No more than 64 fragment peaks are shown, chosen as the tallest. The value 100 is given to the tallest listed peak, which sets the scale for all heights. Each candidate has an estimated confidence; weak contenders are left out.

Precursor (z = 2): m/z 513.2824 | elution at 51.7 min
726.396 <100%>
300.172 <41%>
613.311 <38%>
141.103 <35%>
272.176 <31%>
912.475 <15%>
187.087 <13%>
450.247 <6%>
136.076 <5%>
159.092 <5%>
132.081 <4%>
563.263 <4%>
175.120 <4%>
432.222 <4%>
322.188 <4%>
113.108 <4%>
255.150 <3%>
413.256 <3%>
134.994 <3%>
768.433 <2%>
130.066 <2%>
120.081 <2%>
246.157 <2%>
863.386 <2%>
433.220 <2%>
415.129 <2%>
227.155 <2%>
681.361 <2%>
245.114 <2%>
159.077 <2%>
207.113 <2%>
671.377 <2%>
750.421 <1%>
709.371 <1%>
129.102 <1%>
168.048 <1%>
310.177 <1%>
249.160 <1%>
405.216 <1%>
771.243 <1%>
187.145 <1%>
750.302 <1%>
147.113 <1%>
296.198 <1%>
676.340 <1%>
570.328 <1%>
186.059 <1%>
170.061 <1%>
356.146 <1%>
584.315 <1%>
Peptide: IWIYQFR, uncertain, 50%; alternatively IWLYQFR, uncertain, 50%
I/L variants: identical fragment masses.
Explained peaks under the best match: 175.120 -> y(1), 322.188 -> y(2), 450.247 -> y(3), 613.311 -> y(4), 726.396 -> y(5), 912.475 -> y(6), 300.172 -> b(2), 413.256 -> b(3), 433.220 -> y(3)-NH3, 709.371 -> y(5)-NH3, 272.176 -> a(2), 405.216 -> IYQ internal, 120.081 -> imm. F, 136.076 -> imm. Y, 159.092 -> imm. W

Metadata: Material from Homo sapiens was analysed. How were the ions fragmented? By HCD.